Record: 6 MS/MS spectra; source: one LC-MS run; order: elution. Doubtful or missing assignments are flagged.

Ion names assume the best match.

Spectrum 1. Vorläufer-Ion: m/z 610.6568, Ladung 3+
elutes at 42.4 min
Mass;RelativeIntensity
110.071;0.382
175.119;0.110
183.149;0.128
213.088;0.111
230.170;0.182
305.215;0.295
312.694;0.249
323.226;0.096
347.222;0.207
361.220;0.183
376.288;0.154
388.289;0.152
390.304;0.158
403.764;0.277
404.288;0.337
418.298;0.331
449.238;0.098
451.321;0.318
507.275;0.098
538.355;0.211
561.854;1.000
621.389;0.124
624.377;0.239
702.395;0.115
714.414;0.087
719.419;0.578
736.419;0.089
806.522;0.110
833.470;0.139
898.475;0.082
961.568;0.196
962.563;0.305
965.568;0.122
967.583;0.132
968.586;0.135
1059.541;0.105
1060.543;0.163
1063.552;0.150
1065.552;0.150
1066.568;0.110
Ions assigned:
110.07 immonium H
418.30 b1
451.32 y1
305.22 whole tag
312.69 b3-H3PO4 2+
624.38 b3-H3PO4
538.36 y2
361.22 b4-H3PO4 2+
390.30 a1
833.47 y5-CH4SO
621.39 y3-CH4SO
449.24 y5 2+
736.42 y4-CH4SO
Candidate peptides:
1) (+304.21)-IHS(+79.97)PIPDM(+15.99)SK(+304.21) as its M+1 isotope: 99%
Formula: C65[13C]14H132N15[15N]4O25PS
Bonds covered: 4 of 9
From protein: Zinc finger CCHC domain-containing protein 8 (ZCCHC8, Q6NZY4)
Protein positions: 656-665
Observed mass: 1828.949 Da (M+1 peak)
Order not fixed by the main ion series: H2-I5, P6-M8

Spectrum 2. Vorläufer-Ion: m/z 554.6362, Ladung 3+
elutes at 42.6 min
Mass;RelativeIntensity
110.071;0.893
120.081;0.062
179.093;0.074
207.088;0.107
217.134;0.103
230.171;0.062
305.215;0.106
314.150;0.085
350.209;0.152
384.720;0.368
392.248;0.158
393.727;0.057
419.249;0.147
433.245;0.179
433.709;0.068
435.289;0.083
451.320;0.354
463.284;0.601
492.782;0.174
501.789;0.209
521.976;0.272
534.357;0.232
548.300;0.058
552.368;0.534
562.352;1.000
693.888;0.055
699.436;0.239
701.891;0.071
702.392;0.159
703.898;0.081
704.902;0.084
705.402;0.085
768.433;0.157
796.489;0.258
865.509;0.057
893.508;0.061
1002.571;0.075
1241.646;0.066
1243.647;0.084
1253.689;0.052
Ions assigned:
562.35 b3
110.07 immonium H
463.28 b2
552.37 y2
384.72 b5-H3PO4 2+
451.32 y1
521.98 prec-H3PO4 3+
796.49 y4
699.44 y3
534.36 a3
501.79 y6-H3PO4 2+
433.25 b6-H3PO4 2+
392.25 b1
768.43 b5-H3PO4
350.21 b4 2+
305.22 whole tag
435.29 a2
1002.57 y6-H3PO4
433.71 b5 2+
120.08 immonium F
865.51 y5-H3PO4
Candidate peptides:
1) (+304.21)-SAVHS(+79.97)PFTK(+304.21): 99%
Formula: C60[13C]14H119N14[15N]4O22P
Bonds covered: 8 of 8
From protein: Ubiquitin-associated protein 2-like (UBAP2L, Q14157)
Protein positions: 412-420
Observed mass: 1660.887 Da
Peptide ends: one end was not made by the enzyme
Order not fixed by the main ion series: none

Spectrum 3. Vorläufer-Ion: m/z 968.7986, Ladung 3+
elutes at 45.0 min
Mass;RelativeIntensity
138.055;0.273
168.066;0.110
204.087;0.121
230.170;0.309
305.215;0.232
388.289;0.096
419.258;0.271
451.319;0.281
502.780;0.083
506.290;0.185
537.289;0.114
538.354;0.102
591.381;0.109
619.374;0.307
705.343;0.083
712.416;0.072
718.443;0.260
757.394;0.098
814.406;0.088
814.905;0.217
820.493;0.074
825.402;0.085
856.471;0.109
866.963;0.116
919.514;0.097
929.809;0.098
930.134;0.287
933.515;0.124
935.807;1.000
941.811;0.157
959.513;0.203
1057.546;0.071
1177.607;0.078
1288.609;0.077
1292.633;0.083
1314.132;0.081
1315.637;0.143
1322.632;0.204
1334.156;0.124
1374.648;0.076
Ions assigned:
619.37 b3
451.32 y1
419.26 b1
718.44 b4
305.22 whole tag
814.91 y13-H3PO4 2+ 13C
506.29 b2
591.38 a3
856.47 y6
538.35 y2
814.41 y13-H3PO4 2+
1292.63 b10
1177.61 b9
712.42 y4
1057.55 y8
Candidate peptides:
1) (+304.21)-NSLVTGGEDDRMS(+79.97)VNSGSSSSK(+304.21) as its M+2 isotope: 90%
2) (+304.21)-NSLVTGGEDDRMSVNS(+79.97)GSSSSK(+304.21) as its M+2 isotope: 5%
Formula: C101[13C]14H195N30[15N]4O48PS
Bonds covered: 11 of 21
From protein: Cohesin subunit SA-1 (STAG1, Q8WVM7)
Protein positions: 1050-1071
Observed mass: 2903.374 Da (M+2 peak)
Order not fixed by the main ion series: T5-D9, R11-V14, N15-S16, G17-S18

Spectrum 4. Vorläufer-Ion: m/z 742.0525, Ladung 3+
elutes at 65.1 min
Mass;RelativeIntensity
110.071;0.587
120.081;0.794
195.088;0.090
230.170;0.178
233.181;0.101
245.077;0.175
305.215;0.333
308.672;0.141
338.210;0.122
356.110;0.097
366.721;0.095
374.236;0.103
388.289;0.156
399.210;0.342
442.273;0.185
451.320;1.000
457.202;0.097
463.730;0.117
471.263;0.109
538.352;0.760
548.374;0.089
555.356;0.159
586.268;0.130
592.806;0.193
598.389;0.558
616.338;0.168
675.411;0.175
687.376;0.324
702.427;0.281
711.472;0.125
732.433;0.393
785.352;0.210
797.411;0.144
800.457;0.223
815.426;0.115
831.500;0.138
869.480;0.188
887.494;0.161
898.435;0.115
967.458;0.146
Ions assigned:
451.32 y1
120.08 immonium F
538.35 y2
110.07 immonium H
732.43 y4
305.22 whole tag
687.38 b4-H3PO4
800.46 b5-H3PO4
785.35 b4
675.41 y3
616.34 b3-H3PO4
887.49 b6-H3PO4
967.46 b6-H2O
831.50 y5
338.21 y3 2+
898.44 b5
366.72 y4 2+
195.09 int. GH
Candidate peptides:
1) (+304.21)-S(+79.97)QNAISFFNVGHSK(+304.21): 99%
Formula: C84[13C]14H153N22[15N]4O30P
Bonds covered: 7 of 13
From protein: Oxysterol-binding protein-related protein 11 (OSBPL11, Q9BXB4)
Protein positions: 189-202
Observed mass: 2223.136 Da
Peptide ends: one end was not made by the enzyme
Order not fixed by the main ion series: S1-A4, S6-N9

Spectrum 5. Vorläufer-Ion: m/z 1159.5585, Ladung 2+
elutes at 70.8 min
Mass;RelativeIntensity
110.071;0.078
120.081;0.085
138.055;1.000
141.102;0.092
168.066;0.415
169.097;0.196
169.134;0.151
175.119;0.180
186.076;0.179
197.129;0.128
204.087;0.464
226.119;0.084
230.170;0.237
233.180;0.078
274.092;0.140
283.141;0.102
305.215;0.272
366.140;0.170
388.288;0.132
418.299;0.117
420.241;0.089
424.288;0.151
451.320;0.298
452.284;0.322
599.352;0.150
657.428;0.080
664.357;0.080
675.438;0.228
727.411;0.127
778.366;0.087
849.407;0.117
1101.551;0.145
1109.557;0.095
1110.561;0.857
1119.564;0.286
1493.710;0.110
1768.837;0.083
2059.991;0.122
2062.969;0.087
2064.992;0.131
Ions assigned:
1110.56 b7-H3PO4
452.28 b1
305.22 whole tag
175.12 y1
424.29 a1
599.35 b2
727.41 b3
849.41 y9
1109.56 y11
778.37 y8
120.08 immonium F
Candidate peptides:
1) (+304.21)-FFQGS(+79.97)QEFLASASASAER as its M+1 isotope: 80%
2) another sequence or form: 20%
Observed mass: 2317.102 Da (M+1 peak)

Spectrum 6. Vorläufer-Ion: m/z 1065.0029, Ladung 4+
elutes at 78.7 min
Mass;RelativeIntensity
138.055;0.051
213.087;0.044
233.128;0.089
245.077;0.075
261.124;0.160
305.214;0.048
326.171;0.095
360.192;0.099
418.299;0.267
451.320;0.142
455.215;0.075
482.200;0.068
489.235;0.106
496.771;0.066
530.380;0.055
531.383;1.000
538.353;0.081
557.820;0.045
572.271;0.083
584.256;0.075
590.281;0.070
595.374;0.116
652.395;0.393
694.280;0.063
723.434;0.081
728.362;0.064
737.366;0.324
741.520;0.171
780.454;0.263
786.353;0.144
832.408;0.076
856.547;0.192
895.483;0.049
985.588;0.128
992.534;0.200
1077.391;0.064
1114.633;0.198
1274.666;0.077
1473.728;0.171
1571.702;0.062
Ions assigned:
531.38 b2
652.40 y4
737.37 y15-H3PO4 2+
418.30 b1
780.45 y6
992.53 y8
1114.63 b7
856.55 b5
741.52 b4
1473.73 y15-H3PO4
261.12 int. PY
786.35 y15 2+
451.32 y1
985.59 b6
595.37 y3
489.24 int. PYVE
360.19 int. PYV
326.17 int. PLD
233.13 int. PY-CO
723.43 y5
538.35 y2
1274.67 b8
455.22 int. PLDE
245.08 int. DE
584.26 int. PLDEE
590.28 int. PYVET
496.77 y8 2+
1571.70 y15
895.48 y7
305.21 whole tag
213.09 int. PD
Candidate peptides:
1) (+304.21)-LIPLDEEC(+57.02)SM(+15.99)DETPYVETLEPGGSGGS(+79.97)PDGAGGSK(+304.21) as its M+1 isotope: 70%
2) (+304.21)-LIPLDEEC(+57.02)SM(+15.99)DETPYVETLEPGGS(+79.97)GGSPDGAGGSK(+304.21) as its M+1 isotope: 20%
From protein: Serine/threonine-protein phosphatase 1 regulatory subunit 10 (PPP1R10, Q96QC0)
Protein positions: 519-553
Observed mass: 4255.982 Da (M+1 peak)

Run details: The sample was obtained from Homo sapiens. Enzyme used for proteolysis: trypsin. Which instrument and fragmentation? Orbitrap Exploris 480 and HCD.